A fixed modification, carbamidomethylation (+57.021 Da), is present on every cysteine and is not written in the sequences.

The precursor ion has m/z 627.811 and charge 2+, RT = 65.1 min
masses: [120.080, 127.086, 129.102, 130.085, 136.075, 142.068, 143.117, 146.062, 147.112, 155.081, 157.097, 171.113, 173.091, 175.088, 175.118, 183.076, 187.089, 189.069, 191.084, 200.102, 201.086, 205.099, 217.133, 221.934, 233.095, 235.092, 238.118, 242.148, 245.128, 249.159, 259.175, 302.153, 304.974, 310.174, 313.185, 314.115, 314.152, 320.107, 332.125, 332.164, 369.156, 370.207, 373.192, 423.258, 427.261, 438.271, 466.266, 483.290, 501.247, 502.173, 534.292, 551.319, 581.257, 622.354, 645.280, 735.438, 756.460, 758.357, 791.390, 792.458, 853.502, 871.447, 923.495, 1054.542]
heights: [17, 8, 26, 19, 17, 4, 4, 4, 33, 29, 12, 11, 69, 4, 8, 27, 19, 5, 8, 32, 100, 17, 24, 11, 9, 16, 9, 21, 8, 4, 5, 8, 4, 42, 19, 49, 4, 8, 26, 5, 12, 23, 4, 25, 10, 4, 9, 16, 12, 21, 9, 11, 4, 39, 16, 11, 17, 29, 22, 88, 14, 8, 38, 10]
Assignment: EAMMGLAQLYK, 50% / EAMMGLAQIYK, 50%
The I/L forms fit the peaks equally well.
Neutral mass: 1253.607 Da
Peak annotations under the best match: 201.09 b2 | 792.46 y7 | 173.09 a2 | 314.12 b3-H2O | 310.17 y2 | 622.35 y5 | 923.50 y8 | 147.11 y1 | 200.10 AQ internal | 183.08 b2-H2O | 332.13 b3 | 129.10 y1-H2O | 423.26 y3 | 370.21 GLAQ internal | 242.15 QL internal | 502.17 b5-H2O | 130.09 y1-NH3 | 313.19 LAQ internal | 136.08 immonium Y | 735.44 y6 | 551.32 y4 | 171.11 GL internal | 1054.54 y9 | 534.29 y4-NH3 | 302.15 MGL internal | 320.11 MMG internal | 189.07 MG internal | 373.19 MGLA internal | 143.12 GL-CO internal

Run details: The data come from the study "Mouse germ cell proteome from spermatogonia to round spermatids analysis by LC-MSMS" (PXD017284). Sample: Mus musculus. Conditions of this sample: material: male germ cells; fraction: fraction 3. The digesting enzyme was trypsin. Setup: Q Exactive HF, HCD.